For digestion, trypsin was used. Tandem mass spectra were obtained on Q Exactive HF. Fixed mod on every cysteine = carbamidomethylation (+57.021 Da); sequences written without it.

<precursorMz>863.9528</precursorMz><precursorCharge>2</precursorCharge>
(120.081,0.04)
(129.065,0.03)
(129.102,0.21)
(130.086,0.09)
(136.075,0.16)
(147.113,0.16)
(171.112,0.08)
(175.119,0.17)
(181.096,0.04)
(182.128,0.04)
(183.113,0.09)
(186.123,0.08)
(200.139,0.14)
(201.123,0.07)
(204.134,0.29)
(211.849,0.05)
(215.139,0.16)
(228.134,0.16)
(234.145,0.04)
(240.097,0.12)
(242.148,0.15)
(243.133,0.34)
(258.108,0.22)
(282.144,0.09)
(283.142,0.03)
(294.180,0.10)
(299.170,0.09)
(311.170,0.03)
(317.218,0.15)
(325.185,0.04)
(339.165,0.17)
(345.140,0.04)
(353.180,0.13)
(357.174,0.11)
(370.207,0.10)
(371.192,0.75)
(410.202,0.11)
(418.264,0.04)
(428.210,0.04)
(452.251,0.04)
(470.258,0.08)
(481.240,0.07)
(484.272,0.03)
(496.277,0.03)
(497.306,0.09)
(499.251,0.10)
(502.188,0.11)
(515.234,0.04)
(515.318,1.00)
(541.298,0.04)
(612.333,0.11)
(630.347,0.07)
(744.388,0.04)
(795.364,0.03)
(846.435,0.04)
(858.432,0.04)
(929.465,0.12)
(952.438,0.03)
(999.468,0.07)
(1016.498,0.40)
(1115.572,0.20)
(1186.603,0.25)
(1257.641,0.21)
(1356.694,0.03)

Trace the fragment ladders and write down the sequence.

The precursor ion (m/z 863.9528, charge 2+) has a neutral mass of 1725.891 Da.

y-ion series, C-terminus onward, starting at 19.018 (water plus a proton):
y1 147.113: +128.095 = K
y2 204.134: +57.021 = G
y3 317.218: +113.084 = L/I
y4 418.264: +101.046 = T
y5 515.318: +97.054 = P
y6 630.347: +115.029 = D
y7 744.388: +114.041 = N
y8 858.432: +114.044 = N
y9 929.465: +71.033 = A
y10 1016.498: +87.033 = S
y11 1115.572: +99.074 = V
y12 1186.603: +71.031 = A
y13 1257.641: +71.038 = A
y14 1356.694: +99.053 = V
MH+ - last y ion: 370.20 = an unassigned stretch

From a start of one proton (1.007), the b ions read from the N-terminal end:
b2 243.133: +242.126 = perhaps E + L/I, or K + N (order unknown)
b3 371.192: +128.059 = Q
b4 470.258: +99.066 = V
b5 541.298: +71.040 = A
b6 612.333: +71.035 = A

The steps fix {242.126}QVAAVSANNDPTLGK, where a mass stands for residues that they leave open. Read L as L or I.

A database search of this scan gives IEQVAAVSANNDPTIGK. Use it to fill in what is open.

242.126 Da is IE, whose residues add up to 242.127.
Whole peptide: calculated 1725.890 Da, measured 1725.891.

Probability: 99%
Marked peaks: 129.10 = y1-H2O+, 130.09 = y1-NH3+, 147.11 = y1+, 171.11 = internal-VA, 186.12 = y2-H2O+, 200.14 = internal-QV-CO, 204.13 = y2+, 215.14 = a2+, 228.13 = internal-QV, 240.10 = internal-EQ-H2O, 242.15 = internal-VAA, 243.13 = b2+, 258.11 = internal-EQ, 299.17 = internal-QVA, 317.22 = y3+, 339.17 = internal-EQV-H2O, 353.18 = b3-H2O+, 357.17 = internal-EQV, 370.21 = internal-QVAA, 371.19 = b3+, 418.26 = y4+, 452.25 = b4-H2O+, 470.26 = b4+, 497.31 = y5-H2O+, 515.32 = y5+, 541.30 = b5+, 612.33 = b6+, 630.35 = y6+, 744.39 = y7+, 858.43 = y8+, 929.47 = y9+, 999.47 = y10-NH3+, 1016.50 = y10+, 1115.57 = y11+, 1186.60 = y12+, 1257.64 = y13+, 1356.69 = y14+